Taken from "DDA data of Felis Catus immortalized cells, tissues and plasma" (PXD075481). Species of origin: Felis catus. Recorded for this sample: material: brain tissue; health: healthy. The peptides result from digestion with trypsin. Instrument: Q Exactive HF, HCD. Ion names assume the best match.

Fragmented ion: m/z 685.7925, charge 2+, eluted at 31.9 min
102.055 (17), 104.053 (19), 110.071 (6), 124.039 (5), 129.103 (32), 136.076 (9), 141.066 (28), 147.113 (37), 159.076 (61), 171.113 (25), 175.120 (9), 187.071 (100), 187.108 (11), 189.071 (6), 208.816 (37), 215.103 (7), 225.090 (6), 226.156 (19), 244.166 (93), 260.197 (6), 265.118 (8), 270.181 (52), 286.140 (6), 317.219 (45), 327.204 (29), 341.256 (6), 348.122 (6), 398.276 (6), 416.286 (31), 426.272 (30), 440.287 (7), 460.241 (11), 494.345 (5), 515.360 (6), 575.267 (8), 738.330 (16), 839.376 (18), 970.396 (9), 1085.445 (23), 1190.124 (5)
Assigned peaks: 102.055 imm E, 104.053 imm M, 129.103 y1-18, 136.076 imm Y, 147.113 y1, 159.076 a2, 187.071 b2, 187.108 internal VD-28, 215.103 internal VD, 226.156 y2-18, 244.166 y2, 265.118 internal TY, 286.140 b3, 348.122 internal DMT, 460.241 y4, 575.267 y5, 738.330 y6, 839.376 y7, 1085.445 y9
Proposed peptide: GEVDMTYDSEPK - 0.99
Modified residues: none
Molecular formula: C57H87N13O24S
Intensity explained: 58%
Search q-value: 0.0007
Protein match: Nudix hydrolase domain-containing protein (NUDT15, A0ABI7ZE40)
Protein positions: 99-110
Organism: Felis catus
Measured neutral mass: 1369.570 Da